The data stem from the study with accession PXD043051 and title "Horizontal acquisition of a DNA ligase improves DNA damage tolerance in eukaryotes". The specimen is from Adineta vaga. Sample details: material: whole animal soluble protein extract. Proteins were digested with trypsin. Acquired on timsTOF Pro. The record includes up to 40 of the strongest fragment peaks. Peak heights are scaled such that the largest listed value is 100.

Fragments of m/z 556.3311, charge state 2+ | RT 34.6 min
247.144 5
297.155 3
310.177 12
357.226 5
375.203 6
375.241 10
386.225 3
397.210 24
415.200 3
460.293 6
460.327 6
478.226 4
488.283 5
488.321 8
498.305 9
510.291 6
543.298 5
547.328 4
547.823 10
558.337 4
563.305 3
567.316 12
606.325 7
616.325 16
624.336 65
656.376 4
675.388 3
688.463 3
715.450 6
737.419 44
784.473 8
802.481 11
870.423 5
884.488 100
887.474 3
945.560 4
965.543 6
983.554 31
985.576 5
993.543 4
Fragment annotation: 310.177 (y2 +YK), 397.210 (y3 +S), 510.291 (y4 +L), 567.316 (y5 +G), 624.336 (y6 +G), 737.419 (y7 +I), 884.488 (y8 +F), 983.554 (y9 +V), 375.241 (b3 +KVF), 488.321 (b4 +I), 715.450 (b7 +GGL), 802.481 (b8 +S), 965.543 (b9 +Y), 606.325 (y6-18), 357.226 (b3-18), 784.473 (b8-18), 460.327 (a4), 547.328 (precursor-18^2), 547.823 (precursor-17^2), 247.144 (int(VF)), 375.203 (int(FIGG))
Best candidate: KVFIGGLSYK
Confidence: 0.99
Modifications: none | Elemental formula: C54H86N12O13 | Calculated monoisotopic mass: 1110.6437 Da | Mass error: +3.5 ppm | Explained intensity: 81% | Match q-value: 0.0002 | Precursor neutral mass: 1110.648 Da | Order not fixed by the main ion series: none